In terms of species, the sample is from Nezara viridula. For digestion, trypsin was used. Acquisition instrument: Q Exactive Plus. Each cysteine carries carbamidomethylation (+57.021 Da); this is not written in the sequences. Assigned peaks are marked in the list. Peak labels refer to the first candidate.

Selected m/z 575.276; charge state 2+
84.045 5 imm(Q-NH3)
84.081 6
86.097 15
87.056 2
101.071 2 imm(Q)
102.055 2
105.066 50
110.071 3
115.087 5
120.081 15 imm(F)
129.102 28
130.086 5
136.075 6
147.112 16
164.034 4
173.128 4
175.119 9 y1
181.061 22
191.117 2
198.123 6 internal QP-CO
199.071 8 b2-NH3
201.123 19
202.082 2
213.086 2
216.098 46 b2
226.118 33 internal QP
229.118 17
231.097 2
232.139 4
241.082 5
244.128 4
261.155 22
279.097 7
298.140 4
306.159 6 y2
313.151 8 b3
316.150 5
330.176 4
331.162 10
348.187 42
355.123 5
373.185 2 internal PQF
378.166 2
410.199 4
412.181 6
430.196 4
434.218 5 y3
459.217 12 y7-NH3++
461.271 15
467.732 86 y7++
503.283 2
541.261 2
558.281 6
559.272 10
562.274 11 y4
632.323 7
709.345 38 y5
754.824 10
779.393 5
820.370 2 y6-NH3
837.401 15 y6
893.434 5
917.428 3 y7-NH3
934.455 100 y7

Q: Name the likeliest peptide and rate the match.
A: {"SQPQFQQMR": "very high"}
Likely co-fragmented peptide: EENFEEQVK (2+, m/z 576.26): y1 147.11, y4 503.28, y5 632.32, y6 779.39, y7 893.43